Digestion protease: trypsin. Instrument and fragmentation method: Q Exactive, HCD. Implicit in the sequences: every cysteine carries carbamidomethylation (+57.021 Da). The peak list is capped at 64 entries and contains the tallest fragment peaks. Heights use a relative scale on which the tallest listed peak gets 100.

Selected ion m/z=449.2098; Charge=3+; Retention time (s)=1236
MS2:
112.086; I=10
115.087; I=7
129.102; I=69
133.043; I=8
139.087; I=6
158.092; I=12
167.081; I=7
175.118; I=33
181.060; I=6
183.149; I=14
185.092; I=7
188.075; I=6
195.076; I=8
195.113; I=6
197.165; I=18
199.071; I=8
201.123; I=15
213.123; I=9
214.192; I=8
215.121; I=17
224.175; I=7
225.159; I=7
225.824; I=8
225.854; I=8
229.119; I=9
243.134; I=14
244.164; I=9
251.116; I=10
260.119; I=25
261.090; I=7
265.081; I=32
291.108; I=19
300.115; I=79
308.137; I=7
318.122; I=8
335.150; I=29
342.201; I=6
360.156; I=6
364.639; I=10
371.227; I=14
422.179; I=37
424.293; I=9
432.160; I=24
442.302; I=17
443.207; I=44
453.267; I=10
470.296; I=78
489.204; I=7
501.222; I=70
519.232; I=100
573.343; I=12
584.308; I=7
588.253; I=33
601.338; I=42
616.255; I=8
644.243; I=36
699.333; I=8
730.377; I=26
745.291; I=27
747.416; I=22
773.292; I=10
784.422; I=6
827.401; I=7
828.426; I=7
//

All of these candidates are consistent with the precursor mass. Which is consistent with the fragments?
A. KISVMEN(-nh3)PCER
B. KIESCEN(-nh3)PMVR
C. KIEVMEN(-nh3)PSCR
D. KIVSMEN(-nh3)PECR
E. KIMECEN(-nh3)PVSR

KIEVMEN(-nh3)PSCR (C).

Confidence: fairly confident, 90%
Matched peaks:
175.118: y1+
335.150: y2+
422.179: y3+
519.232: y4+
260.119: y4++
616.255: y5+
745.291: y6+
371.227: b3+
470.296: b4+
601.338: b5+
730.377: b6+
827.401: b7+
158.092: y1-NH3+
318.122: y2-NH3+
501.222: y4-H2O+
251.116: y4-H2O++
300.115: y5-NH3++
364.639: y6-NH3++
224.175: b2-H2O+
225.159: b2-NH3+
453.267: b4-NH3+
584.308: b5-NH3+
214.192: a2+
442.302: a4+
573.343: a5+
443.207: parent-H2O+++
167.081: int(N(-nh3)P-CO)
185.092: int(PS)
195.076: int(N(-nh3)P)
201.123: int(EV-CO)
229.119: int(EV)
243.134: int(IE)
261.090: int(ME)
342.201: int(IEV)
360.156: int(EVM)
112.086: imm. R-NH3
133.043: imm. C(cam)